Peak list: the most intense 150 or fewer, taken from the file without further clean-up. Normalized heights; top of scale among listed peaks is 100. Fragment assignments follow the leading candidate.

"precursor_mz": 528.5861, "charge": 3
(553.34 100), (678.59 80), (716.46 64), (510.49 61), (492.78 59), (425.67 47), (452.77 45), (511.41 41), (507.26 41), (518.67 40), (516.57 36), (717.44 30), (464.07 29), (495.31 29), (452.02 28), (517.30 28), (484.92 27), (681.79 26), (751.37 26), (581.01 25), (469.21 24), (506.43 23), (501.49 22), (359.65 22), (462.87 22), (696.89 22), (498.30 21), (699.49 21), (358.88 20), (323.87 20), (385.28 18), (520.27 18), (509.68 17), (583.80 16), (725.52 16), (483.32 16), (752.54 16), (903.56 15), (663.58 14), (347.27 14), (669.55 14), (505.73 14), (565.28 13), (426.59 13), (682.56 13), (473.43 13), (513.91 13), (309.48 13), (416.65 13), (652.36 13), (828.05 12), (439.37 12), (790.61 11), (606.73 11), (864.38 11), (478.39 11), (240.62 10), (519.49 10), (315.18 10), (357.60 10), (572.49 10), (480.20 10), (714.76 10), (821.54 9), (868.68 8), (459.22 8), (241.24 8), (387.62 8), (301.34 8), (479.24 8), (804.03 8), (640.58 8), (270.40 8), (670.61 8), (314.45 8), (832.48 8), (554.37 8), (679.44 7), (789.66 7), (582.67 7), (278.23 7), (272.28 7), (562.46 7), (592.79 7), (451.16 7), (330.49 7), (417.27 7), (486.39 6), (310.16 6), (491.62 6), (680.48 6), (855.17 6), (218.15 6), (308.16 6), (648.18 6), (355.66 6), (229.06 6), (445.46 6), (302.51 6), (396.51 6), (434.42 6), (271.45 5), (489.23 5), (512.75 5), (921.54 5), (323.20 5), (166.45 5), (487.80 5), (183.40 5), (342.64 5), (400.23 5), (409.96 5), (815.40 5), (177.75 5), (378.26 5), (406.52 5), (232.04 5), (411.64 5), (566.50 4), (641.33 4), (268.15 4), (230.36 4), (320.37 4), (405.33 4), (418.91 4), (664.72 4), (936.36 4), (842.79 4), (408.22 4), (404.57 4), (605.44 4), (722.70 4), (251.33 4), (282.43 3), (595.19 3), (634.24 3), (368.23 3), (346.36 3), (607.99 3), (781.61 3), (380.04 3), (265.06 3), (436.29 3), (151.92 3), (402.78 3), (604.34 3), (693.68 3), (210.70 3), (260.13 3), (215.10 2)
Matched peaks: 272.28 = y_2 | 385.28 = b_8(2+) | 439.37 = y_3 | 452.02 = y_7(2+) | 501.49 = y_8(2+) | 507.26 = b_10-18(2+) | 516.57 = b_10(2+) | 553.34 = y_4 | 554.37 = y_4 iso1 | 678.59 = y_12(2+) | 716.46 = y_5 | 815.40 = y_6 | 868.68 = b_9
Top candidate: EVPVGTVSVYNS[Phospho]PR
Chance of being right: 95%
Modifications: phosphorylation on S12
Elemental formula: C66H107N18O25P
Theoretical neutral mass: 1582.7392 Da
Precursor mass error: -1.7 ppm
Share of listed intensity explained: 22%
Source protein: Phospholipase D gamma 1 (PLDGAMMA1, Q9T053)
Residues: 669-682
Species: Arabidopsis thaliana
Precursor neutral mass: 1582.736 Da
Stretches of unproven order: E1-V2, P3-T6, P13-R14

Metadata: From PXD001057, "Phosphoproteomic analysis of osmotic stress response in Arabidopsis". Sample source (organism): Arabidopsis thaliana. Conditions of this sample: strain: Columbia-0; genotype: wild type; time: 10 d growth, 5 min treatment; medium: modified Murashige and Skoog liquid medium with 1% sucrose; extract: soluble fraction, phosphopeptides enriched by TiO2; fraction: SCX fraction 4. Spectra were acquired on LTQ Orbitrap. Expect fragment mass errors of up to 0.5 m/z.